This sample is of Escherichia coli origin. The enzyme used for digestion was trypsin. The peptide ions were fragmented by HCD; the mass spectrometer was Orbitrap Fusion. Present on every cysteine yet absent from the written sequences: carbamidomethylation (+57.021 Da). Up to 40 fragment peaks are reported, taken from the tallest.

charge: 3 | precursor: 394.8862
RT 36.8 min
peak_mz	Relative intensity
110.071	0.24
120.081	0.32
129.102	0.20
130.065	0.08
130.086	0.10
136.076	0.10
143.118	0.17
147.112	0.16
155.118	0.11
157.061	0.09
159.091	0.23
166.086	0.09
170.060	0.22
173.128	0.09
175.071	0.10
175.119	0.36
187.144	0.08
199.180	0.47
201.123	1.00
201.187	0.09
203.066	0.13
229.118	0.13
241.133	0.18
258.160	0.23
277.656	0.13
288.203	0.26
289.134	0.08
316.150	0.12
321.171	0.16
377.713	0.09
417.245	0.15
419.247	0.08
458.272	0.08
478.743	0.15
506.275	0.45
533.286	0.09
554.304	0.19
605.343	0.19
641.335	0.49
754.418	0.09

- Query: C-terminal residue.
  That is arginine (R).

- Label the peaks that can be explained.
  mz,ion
175.119,y1
288.203,y2
417.245,y3
554.304,y4
277.656,y4(2+)
641.335,y5
321.171,y5(2+)
754.418,y6
377.713,y6(2+)
478.743,y8(2+)
199.180,a2
316.150,int. LSD
110.071,immonium H

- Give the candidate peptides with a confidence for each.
  * LLSDISHELR, probability 99%

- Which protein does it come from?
  Sensor protein CpxA (cpxA, P0AE84), residues 242 to 251.

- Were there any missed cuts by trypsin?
  None present.

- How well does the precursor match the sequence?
  The expected m/z is 394.8874, making the error -3.1 ppm.

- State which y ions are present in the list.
  y1, y2, y3, y4, y5, y6 and y8.